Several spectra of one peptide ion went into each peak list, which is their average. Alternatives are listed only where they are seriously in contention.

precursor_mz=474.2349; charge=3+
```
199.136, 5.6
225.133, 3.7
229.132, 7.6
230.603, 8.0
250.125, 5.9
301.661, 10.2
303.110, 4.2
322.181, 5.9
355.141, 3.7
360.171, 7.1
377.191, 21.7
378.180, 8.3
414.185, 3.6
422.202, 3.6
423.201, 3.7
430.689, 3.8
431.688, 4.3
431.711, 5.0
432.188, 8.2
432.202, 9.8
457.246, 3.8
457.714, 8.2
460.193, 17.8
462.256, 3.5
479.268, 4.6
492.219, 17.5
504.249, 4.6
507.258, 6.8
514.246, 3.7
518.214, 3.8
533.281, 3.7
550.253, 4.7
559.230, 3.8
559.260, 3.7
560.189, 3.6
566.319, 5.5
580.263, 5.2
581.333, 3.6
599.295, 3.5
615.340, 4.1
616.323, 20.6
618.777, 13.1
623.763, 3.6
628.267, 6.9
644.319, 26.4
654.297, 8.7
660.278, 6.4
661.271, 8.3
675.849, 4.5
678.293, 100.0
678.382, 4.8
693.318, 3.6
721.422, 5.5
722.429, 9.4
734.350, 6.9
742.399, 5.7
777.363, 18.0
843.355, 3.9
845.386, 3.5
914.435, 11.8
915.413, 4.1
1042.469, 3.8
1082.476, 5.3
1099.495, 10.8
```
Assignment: LAHGQHVWDMAR
Probability correct: 99%
PTMs: none; Elemental formula: C62H93N21O16S
Annotation: y3 (377.19), y4 (492.22), y5 (678.29), y6 (777.36), y7 (914.44), y7++ (457.71), y8 (1042.47), y9 (1099.50), y9++ (550.25), y10++ (618.78), y11++ (654.30), b3 (322.18), b5 (507.26), b6 (644.32), y2-NH3 (229.13), y3-NH3 (360.17), y5-H2O (660.28), y5-NH3 (661.27), y9-NH3 (1082.48), b9-NH3++ (514.25), a5 (479.27), a6 (616.32), internal HGQH (460.19)

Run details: The sample analysed here came from Zea mays. Fragmentation | CID.